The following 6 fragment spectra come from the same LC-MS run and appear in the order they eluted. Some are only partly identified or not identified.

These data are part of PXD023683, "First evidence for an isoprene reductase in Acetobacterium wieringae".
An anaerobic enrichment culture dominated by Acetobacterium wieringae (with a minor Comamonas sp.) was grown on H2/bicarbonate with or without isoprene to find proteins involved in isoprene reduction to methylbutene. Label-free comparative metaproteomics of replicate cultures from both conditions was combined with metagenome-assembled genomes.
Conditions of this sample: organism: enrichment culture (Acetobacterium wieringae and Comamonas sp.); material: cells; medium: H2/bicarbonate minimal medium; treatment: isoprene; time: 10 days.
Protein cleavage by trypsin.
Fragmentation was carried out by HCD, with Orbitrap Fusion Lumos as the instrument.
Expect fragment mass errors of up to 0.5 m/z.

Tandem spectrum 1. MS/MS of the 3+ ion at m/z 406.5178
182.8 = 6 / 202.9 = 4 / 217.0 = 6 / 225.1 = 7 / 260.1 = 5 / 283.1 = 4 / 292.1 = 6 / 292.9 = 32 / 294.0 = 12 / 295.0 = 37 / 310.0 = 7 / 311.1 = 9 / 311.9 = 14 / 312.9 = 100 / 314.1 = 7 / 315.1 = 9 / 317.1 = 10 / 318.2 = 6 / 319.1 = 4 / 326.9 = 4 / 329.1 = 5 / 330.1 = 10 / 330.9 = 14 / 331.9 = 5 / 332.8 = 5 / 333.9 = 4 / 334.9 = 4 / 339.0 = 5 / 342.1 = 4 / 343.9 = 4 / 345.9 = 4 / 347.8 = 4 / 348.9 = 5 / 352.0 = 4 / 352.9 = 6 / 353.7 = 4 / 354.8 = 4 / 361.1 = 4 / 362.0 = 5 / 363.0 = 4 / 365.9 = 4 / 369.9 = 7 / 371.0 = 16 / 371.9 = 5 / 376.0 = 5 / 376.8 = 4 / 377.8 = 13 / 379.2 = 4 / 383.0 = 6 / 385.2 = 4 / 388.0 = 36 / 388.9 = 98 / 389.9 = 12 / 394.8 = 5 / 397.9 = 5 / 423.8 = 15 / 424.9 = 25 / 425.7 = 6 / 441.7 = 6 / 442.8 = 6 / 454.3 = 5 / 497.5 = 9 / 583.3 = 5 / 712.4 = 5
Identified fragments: 317.1: y3 +AAR, 454.3: y4 +H, 583.3: y5 +E, 712.4: y6 +E, 312.9: y8^3 +SH, 497.5: y9^2 +G, 377.8: y10^3 +H, 225.1: b2 +SH
Potential peptides: {"SHGSHEEHAAR": "50%", "other": "50%"}

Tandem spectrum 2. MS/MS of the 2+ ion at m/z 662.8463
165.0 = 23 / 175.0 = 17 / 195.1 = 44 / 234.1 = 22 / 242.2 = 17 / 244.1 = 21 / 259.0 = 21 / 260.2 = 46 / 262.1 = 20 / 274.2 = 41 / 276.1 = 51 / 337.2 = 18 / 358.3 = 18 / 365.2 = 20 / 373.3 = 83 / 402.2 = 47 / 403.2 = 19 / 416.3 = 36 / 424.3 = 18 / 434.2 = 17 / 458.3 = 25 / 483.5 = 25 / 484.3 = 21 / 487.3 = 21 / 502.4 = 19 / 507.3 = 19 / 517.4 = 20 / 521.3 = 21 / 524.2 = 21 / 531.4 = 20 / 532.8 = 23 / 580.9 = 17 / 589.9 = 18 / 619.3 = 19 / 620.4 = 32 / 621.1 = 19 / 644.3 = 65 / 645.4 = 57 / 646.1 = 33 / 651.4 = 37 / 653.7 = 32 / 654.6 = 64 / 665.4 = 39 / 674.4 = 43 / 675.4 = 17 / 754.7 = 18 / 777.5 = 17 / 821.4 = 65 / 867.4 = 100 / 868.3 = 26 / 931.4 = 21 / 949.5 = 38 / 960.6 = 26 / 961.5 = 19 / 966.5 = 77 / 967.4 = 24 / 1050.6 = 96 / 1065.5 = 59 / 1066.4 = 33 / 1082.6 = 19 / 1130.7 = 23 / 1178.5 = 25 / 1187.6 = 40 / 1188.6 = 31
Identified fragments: 260.2: y2 +IK, 458.3: y4 +VV, 674.4: y6 +SE, 960.6: y9 +GNN(+0.98), 1130.7: y11 +GI, 1187.6: y12 +G, 195.1: b2 +HG, 365.2: b4 +GI, 651.4: b7 +GNN(+0.98), 867.4: b9 +SE, 434.2: b9^2, 966.5: b10 +V, 1065.5: b11 +V, 1178.5: b12 +I, 589.9: b12^2, 242.2: y2-H2O, 234.1: b3-H2O, 337.2: a4, 653.7: prec-H2O^2, 675.4: y6 iso1, 868.3: b9 iso1, 961.5: y9 iso1, 967.4: b10 iso1, 1066.4: b11 iso1, 1188.6: y12 iso1
Potential peptides: {"HGGIGNN(+0.98)SEVVIK": "90%", "HGGIGN(+0.98)NSEVVIK": "10%"}
Mass error: -0.2 ppm
Explained intensity: 40%
Bond coverage: 8 of 12
Order not fixed by the main ion series: G3-I4, G5-N7, S8-E9

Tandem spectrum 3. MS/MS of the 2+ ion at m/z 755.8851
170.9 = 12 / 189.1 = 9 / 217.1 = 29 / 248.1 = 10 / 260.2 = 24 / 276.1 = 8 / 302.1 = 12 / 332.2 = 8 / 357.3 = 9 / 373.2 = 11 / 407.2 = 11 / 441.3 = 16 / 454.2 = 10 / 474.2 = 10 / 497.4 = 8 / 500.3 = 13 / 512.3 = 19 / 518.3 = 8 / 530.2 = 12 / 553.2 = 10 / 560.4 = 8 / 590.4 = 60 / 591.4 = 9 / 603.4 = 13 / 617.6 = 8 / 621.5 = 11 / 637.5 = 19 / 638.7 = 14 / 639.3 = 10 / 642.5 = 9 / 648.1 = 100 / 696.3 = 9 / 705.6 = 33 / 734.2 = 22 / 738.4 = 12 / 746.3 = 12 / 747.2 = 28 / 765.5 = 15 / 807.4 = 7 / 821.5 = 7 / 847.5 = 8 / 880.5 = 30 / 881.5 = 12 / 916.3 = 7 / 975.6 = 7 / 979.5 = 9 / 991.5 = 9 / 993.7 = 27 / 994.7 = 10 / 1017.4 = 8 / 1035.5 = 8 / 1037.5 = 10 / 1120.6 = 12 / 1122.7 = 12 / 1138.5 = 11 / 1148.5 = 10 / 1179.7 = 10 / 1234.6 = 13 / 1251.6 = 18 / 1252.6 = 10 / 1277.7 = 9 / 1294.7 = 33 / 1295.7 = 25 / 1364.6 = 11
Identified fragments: 260.2: y2 +LK, 373.2: y3 +L, 637.5: y5 +YT, 765.5: y6 +K, 880.5: y7 +D, 993.7: y8 +L, 497.4: y8^2, 1122.7: y9 +E, 1179.7: y10 +G, 590.4: y10^2, 1294.7: y11 +N(+0.98), 648.1: y11^2, 705.6: y12^2 +D, 217.1: b2 +TD, 332.2: b3 +N(+0.98), 518.3: b5 +GE, 746.3: b7 +LD, 1037.5: b9 +KY, 1138.5: b10 +T, 1251.6: b11 +L, 1364.6: b12 +L, 975.6: y8-H2O, 1277.7: y11-NH3, 1120.6: b10-H2O, 1234.6: b11-NH3, 189.1: a2, 881.5: y7 iso1, 994.7: y8 iso1, 1252.6: b11 iso1, 1295.7: y11 iso1
Potential peptides: {"TDN(+0.98)GELDKYTLLK": "99%"}
Mass error: -0.4 ppm
Explained intensity: 61%
Bond coverage: 12 of 12
Order not fixed by the main ion series: none

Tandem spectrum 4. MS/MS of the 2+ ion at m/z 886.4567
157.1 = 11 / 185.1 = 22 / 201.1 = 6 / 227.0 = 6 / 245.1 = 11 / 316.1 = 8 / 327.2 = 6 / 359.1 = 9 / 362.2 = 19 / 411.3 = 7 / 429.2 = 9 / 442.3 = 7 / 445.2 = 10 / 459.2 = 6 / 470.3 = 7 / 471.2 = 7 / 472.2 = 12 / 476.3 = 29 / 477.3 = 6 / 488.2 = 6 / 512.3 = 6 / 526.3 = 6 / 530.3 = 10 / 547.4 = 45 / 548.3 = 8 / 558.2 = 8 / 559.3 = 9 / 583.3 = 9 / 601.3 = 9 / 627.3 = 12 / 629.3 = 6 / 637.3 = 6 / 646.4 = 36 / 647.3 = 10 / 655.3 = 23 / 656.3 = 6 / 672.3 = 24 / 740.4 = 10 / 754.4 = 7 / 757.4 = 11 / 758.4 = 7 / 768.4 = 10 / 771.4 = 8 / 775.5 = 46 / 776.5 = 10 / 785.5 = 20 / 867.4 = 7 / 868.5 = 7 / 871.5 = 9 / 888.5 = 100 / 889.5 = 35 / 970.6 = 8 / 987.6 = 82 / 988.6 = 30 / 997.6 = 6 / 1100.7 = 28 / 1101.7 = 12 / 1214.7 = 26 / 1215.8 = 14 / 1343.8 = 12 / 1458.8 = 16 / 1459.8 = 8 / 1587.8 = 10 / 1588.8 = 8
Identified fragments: 362.2: y3 +SQK, 476.3: y4 +N, 547.4: y5 +A, 646.4: y6 +V, 775.5: y7 +E, 888.5: y8 +L, 987.6: y9 +V, 1100.7: y10 +L, 1214.7: y11 +N, 1343.8: y12 +E, 1458.8: y13 +D, 1587.8: y14 +E, 185.1: b2 +IA, 429.2: b4 +ED, 558.2: b5 +E, 672.3: b6 +N, 785.5: b7 +L, 997.6: b9 +VL, 459.2: y4-NH3, 629.3: y6-NH3, 871.5: y8-NH3, 970.6: y9-NH3, 411.3: b4-H2O, 655.3: b6-NH3, 768.4: b7-NH3, 867.4: b8-NH3, 157.1: a2, 530.3: a5 or y5-NH3, 757.4: a7 or y7-H2O, 477.3: y4 iso1, 548.3: y5 iso1, 647.3: y6 iso1, 656.3: b6-NH3 iso1, 776.5: y7 iso1, 889.5: y8 iso1, 988.6: y9 iso1, 1101.7: y10 iso1, 1215.8: y11 iso1, 1459.8: y13 iso1, 1588.8: y14 iso1
Potential peptides: {"IAEDENLVLEVANSQK": "99%"}
Mass error: -0.6 ppm
Explained intensity: 81%
Bond coverage: 12 of 15
Order not fixed by the main ion series: I1-A2, S14-K16

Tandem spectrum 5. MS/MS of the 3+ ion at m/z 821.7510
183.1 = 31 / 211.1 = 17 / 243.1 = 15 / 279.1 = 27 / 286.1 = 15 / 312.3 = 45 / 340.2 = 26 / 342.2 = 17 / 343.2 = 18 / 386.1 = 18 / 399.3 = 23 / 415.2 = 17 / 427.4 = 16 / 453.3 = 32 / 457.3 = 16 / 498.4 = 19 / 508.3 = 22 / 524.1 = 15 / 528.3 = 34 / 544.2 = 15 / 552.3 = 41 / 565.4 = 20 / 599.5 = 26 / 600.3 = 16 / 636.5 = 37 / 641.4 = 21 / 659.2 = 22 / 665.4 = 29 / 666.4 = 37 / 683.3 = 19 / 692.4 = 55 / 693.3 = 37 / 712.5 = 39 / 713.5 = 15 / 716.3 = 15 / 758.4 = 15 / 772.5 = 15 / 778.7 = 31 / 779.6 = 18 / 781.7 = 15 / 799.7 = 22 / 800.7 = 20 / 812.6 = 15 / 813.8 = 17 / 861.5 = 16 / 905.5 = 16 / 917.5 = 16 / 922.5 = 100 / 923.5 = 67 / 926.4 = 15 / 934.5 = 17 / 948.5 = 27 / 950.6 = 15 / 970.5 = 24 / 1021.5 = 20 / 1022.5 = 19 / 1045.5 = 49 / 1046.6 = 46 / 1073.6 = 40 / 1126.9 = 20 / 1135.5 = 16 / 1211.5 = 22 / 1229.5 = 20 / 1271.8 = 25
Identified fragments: 498.4: y4, 712.5: y6 +LT, 922.5: y8 +PI, 1211.5: y10 +C(+57.02)E, 211.1: b2 +PI, 340.2: b3 +E, 453.3: b4 +L, 552.3: b5 +V, 665.4: b6 +L, 905.5: y8-NH3, 183.1: a2, 312.3: y2 or a3, 713.5: y6 iso1, 923.5: y8 iso1
Potential peptides: {"PIELVLLNAC(+57.02)EC(+57.02)EPILTADHR": "99%"}
Mass error: +0.6 ppm
Explained intensity: 31%
Bond coverage: 9 of 20
Order not fixed by the main ion series: P1-I2, L7-E11, C12-E13, P14-I15, L16-T17, A18-R21

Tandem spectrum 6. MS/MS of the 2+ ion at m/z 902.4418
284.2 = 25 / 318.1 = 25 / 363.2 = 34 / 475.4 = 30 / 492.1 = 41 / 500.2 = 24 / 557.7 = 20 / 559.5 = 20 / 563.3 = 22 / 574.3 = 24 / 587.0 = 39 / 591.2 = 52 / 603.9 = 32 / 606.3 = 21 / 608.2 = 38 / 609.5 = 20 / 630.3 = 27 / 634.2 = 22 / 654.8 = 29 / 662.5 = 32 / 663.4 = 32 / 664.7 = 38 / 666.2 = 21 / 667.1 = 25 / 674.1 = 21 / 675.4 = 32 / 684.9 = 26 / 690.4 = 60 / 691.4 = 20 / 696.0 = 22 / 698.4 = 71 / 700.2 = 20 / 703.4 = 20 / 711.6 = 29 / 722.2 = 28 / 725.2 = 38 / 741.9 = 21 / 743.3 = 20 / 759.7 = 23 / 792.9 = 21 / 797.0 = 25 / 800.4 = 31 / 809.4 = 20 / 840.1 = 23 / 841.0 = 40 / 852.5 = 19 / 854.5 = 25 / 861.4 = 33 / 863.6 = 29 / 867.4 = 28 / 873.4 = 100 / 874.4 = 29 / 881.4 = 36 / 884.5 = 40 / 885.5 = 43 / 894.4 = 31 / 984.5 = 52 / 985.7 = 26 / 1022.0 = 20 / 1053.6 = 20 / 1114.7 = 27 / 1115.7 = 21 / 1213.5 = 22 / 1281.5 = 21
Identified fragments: 873.4: y7, 1114.7: y9 +LQ, 557.7: y9^2, 1213.5: y10 +V, 492.1: b4, 591.2: b5 +V, 690.4: b6 +V, 563.3: a5, 363.2: y3 or b3, 691.4: b6 iso1, 874.4: y7 iso1, 1115.7: y9 iso1
Potential peptides: {"(+43.01)-MGMEVVLQPINWDTK": "40%", "other": "60%"}